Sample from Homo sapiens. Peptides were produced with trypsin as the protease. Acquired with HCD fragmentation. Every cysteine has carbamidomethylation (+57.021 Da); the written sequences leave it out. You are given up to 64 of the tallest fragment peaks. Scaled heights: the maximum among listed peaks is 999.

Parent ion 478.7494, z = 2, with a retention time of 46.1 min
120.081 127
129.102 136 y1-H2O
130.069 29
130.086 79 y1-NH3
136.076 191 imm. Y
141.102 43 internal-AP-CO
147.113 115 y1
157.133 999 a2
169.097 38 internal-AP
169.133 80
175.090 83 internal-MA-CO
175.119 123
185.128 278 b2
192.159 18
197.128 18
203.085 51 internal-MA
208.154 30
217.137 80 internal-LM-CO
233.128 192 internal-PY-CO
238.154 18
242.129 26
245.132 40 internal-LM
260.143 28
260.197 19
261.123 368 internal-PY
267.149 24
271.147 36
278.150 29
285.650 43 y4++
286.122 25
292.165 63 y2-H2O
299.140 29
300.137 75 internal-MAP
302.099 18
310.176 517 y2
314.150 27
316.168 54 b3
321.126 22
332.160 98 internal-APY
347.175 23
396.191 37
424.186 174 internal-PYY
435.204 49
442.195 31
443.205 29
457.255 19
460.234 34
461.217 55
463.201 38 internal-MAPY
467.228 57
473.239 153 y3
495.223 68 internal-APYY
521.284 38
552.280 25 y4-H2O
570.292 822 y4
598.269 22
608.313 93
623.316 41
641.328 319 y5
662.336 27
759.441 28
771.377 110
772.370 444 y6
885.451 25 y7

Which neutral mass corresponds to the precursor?
A neutral mass of 955.484 Da follows from (m/z − 1.00728) × 2.

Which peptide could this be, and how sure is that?
ALMAPYYK - 0.99

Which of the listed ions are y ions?
y1, y2, y3, y4, y5, y6 and y7.

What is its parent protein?
Matrix metalloproteinase-28 (MMP28, Q9H239), residues 256 to 263.